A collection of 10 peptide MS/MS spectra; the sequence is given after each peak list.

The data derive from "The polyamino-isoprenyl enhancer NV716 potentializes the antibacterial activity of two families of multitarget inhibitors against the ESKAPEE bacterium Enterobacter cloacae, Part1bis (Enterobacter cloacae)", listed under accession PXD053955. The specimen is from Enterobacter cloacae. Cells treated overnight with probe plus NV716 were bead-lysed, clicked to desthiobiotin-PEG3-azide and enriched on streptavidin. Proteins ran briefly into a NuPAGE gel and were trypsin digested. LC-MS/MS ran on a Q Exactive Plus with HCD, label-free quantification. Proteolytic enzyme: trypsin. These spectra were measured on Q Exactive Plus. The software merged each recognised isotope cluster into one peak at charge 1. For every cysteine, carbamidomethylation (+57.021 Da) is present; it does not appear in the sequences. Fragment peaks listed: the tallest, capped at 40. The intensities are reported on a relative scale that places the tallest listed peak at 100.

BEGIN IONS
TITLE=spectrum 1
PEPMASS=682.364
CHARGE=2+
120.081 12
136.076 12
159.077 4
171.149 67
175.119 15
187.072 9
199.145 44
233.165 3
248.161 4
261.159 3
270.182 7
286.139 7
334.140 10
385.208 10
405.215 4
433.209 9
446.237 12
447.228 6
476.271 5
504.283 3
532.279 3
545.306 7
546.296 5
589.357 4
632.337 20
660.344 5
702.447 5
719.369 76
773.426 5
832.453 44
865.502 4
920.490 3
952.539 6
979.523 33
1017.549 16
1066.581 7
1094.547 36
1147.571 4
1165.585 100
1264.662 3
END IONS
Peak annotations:
175.119  y1
446.237  y4
545.306  y5
632.337  y6
719.369  y7
832.453  y8
979.523  y9
1094.547  y10
1165.585  y11
1264.662  y12
199.145  b2
270.182  b3
385.208  b4
532.279  b5
1147.571  y11-H2O
171.149  a2
504.283  a5
159.077  internal AD-CO
187.072  internal AD
233.165  internal FL-CO
261.159  internal FL
286.139  internal VAD
334.140  internal ADF
433.209  internal VADF
447.228  internal ADFL
120.081  Imm-F
Best candidate: VVADFLSSVGVDR (prob. 0.99)
Modifications: none
Organism: Enterobacter cloacae

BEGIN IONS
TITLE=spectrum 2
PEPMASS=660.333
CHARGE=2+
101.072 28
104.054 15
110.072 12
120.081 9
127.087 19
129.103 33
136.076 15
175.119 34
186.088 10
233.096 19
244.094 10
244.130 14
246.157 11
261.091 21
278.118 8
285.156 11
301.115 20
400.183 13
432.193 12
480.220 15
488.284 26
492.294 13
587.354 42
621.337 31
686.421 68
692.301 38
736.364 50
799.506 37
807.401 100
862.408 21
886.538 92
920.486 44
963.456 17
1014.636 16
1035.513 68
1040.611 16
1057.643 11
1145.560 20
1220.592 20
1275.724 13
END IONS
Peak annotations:
175.119  y1
246.157  y2
492.294  y4
621.337  y5
736.364  y6
807.401  y7
920.486  y8
1035.513  y9
1220.592  y11
285.156  b3
400.183  b4
1145.560  b11
129.103  a2
186.088  internal GQ
244.094  internal QD
301.115  internal GQD
101.072  Imm-Q
120.081  Imm-F
Best candidate: VGQDLADEFVAR (prob. 0.99)
Modifications: none
Organism: Enterobacter cloacae

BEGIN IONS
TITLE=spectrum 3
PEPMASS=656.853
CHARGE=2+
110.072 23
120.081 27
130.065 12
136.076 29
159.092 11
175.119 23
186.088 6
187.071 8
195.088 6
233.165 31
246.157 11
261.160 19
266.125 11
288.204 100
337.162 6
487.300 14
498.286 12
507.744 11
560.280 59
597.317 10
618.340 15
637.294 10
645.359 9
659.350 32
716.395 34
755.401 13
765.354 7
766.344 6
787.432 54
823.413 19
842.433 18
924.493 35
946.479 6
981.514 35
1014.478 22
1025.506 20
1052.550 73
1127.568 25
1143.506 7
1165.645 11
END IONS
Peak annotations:
175.119  y1
288.204  y2
645.359  y5
716.395  y6
787.432  y7
924.493  y8
981.514  y9
1052.550  y10
1165.645  y11
261.160  b2
597.317  b6
1025.506  b10
233.165  a2
195.088  internal GH
266.125  internal AGH
337.162  internal AGHA
110.072  Imm-H
120.081  Imm-F
Best candidate: FLAGHAAELDLR (prob. 0.99)
Modifications: none

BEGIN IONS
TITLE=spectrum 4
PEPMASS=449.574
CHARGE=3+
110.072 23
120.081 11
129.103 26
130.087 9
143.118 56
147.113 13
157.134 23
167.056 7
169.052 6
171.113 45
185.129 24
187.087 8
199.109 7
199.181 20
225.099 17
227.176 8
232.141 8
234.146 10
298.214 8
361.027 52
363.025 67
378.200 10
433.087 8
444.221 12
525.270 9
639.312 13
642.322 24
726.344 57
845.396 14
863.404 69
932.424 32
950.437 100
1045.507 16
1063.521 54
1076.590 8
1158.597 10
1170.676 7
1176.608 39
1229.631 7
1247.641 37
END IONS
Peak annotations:
147.113  y1
234.146  y2
378.200  y4
525.270  y5
639.312  y6
726.344  y7
863.404  y8
950.437  y9
1063.521  y10
1176.608  y11
1247.641  y12
171.113  b2
129.103  y1-H2O
130.087  y1-NH3
845.396  y8-H2O
932.424  y9-H2O
1045.507  y10-H2O
1158.597  y11-H2O
1229.631  y12-H2O
143.118  a2
157.134  internal AL-CO
185.129  internal AL
199.181  internal LL-CO
225.099  internal SH
227.176  internal LL
298.214  internal ALL
110.072  Imm-H
120.081  Imm-F
Best candidate: VALLSHSNFGSSK (prob. 0.99)
Modifications: none

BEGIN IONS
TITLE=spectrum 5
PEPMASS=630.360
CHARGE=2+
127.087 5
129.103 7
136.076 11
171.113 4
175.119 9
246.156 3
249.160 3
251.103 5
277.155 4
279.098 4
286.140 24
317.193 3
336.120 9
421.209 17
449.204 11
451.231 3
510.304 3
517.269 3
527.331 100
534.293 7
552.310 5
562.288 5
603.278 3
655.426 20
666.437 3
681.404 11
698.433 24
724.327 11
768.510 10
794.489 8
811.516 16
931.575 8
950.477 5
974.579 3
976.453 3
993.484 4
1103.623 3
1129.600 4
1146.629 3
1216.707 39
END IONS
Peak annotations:
175.119  y1
698.433  y6
811.516  y7
974.579  y8
1146.629  y10
171.113  b2
286.140  b3
449.204  b4
562.288  b5
277.155  y5-NH3++
681.404  y6-NH3
794.489  y7-NH3
1129.600  y10-NH3
421.209  a4
534.293  a5
336.120  internal GDY
136.076  Imm-Y
Best candidate: LGDYLKPLANR (prob. 0.99)
Modifications: none

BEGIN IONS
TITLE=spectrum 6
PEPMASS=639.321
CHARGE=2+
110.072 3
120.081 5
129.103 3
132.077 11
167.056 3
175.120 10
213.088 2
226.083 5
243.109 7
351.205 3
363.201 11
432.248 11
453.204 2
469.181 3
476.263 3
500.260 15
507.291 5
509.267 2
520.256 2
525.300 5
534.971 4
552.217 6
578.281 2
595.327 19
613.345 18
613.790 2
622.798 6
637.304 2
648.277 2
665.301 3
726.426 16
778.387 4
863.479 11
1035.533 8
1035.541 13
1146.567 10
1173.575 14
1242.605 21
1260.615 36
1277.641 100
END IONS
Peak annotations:
175.120  y1
363.201  y3
500.260  y4
613.345  y5
726.426  y6
863.479  y7
432.248  y7++
1035.533  y9
243.109  b2
552.217  b5
665.301  b6
778.387  b7
595.327  y5-H2O
509.267  y9-H2O++
1146.567  y10-NH3
226.083  b2-NH3
648.277  b6-NH3
637.304  a6
1277.641  parent
110.072  Imm-H
Best candidate: NQGDHLLHSTR (prob. 0.99)
Modifications: none
Organism: Enterobacter cloacae

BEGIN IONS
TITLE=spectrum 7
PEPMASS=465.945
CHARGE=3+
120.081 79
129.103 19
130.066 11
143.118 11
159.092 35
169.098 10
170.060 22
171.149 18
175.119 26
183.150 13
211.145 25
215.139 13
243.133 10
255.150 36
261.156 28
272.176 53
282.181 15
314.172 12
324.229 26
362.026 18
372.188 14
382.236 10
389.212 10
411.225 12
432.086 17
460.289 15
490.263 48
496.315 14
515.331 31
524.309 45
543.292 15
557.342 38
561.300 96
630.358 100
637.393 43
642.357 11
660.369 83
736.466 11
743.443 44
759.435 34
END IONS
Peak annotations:
261.156  y3
389.212  y4
490.263  y5
561.300  y6
660.369  y7
759.435  y8
243.133  b2
314.172  b3
411.225  b4
524.309  b5
637.393  b6
736.466  b7
129.103  y1-H2O
372.188  y4-NH3
543.292  y6-H2O
642.357  y7-H2O
215.139  a2
496.315  a5
169.098  internal AP
183.150  internal PL-CO
211.145  internal PL
282.181  internal APL
324.229  internal PLI
Best candidate: LEAPLIVVATQGGK (prob. 0.99)
Modifications: none

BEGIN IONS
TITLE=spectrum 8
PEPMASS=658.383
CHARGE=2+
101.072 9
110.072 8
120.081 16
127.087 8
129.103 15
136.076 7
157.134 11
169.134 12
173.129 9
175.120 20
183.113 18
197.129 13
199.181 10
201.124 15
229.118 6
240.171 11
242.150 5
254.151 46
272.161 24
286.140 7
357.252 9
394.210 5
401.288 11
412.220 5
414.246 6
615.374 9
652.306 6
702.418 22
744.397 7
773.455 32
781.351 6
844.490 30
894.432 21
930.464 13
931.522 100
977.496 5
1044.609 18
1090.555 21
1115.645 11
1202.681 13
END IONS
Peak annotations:
175.120  y1
401.288  y3
702.418  y6
773.455  y7
844.490  y8
931.522  y9
1044.609  y10
1115.645  y11
1202.681  y12
201.124  b2
272.161  b3
183.113  b2-H2O
254.151  b3-H2O
173.129  a2
229.118  internal DL
Best candidate: ISAISAASVDLLR (prob. 0.99)
Modifications: none

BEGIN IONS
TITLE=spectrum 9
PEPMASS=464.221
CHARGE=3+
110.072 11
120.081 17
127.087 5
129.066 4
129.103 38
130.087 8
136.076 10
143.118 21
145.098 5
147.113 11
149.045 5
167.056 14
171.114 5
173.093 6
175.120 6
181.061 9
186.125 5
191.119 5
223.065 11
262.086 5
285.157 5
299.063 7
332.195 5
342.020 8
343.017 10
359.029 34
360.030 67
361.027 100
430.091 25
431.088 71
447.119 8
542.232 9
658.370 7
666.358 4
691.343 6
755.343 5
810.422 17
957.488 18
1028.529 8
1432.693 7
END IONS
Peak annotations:
147.113  y1
332.195  y3
810.422  y8
957.488  y9
1028.529  y10
262.086  b2
129.103  y1-H2O
130.087  y1-NH3
110.072  Imm-H
120.081  Imm-F
Best candidate: NM(ox)TAFGNGHIANK (prob. 0.99)
Modifications: oxidation on M2
Organism: Enterobacter cloacae

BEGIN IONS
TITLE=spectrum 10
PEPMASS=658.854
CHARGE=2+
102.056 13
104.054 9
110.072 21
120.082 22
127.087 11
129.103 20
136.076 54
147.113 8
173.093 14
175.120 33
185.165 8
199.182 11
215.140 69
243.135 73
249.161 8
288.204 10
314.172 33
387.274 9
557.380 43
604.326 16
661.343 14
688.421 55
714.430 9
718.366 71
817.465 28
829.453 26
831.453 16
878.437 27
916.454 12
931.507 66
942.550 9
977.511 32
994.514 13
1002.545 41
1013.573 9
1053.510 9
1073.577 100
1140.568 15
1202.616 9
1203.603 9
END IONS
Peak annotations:
175.120  y1
714.430  y6
829.453  y7
942.550  y8
1013.573  y9
173.093  b2
104.054  Imm-M
Best candidate: TAMAIDAIINQR (prob. 0.90)
Modifications: none
Likely also present: LEAANEMGLVLR/2 at m/z 658.36, with b2 243.135, y2 288.204, b3 314.172, y3 387.274, y5 557.380, y6 688.421, y7 817.465, y8 931.507, y9 1002.545, y10 1073.577